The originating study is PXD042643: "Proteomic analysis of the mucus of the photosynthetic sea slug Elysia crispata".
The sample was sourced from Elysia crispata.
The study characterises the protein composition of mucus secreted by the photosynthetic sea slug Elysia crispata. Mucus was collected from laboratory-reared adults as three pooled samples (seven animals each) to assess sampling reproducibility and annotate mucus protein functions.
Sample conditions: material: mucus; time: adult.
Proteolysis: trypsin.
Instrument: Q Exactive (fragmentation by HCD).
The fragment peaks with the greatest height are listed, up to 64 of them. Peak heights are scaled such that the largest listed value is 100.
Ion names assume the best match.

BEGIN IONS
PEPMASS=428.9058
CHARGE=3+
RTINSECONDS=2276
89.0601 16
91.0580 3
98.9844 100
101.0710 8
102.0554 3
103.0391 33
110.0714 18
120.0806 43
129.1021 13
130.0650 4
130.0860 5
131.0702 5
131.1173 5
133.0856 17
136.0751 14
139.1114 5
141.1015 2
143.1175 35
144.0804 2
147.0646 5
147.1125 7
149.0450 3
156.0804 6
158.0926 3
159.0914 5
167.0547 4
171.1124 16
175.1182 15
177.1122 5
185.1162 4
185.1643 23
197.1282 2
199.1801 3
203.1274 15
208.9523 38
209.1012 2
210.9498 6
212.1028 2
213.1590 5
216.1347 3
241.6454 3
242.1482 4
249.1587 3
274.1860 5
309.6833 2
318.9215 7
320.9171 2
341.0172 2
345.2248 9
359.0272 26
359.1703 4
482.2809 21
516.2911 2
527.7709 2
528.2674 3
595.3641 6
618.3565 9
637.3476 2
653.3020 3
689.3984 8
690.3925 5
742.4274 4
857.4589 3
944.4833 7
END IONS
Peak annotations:
y1 +R	175.1182
y2 +V	274.1860
y3 +A	345.2248
y4 +H	482.2809
y4^2+	241.6454
y5 +L	595.3641
y6 +F	742.4274
y7 +D	857.4589
y8 +S	944.4833
b2 +VL	213.1590
y1-NH3	158.0926
y9-H2O^2+	527.7709
y9-NH3^2+	528.2674
a2	185.1643
imm(Q)	101.0710
imm(H)	110.0714
imm(F)	120.0806
Possible sequences:
- VLQSDFLHAVR (confidence 0.99)
Monoisotopic mass: 1283.6986 Da
Source protein: Protein lin-7 homolog (RRG08_009897, A0AAE0Y8Y2)
Taxon: Elysia crispata
Neutral mass: 1283.696 Da
Residues whose order the peaks leave open: V1-L2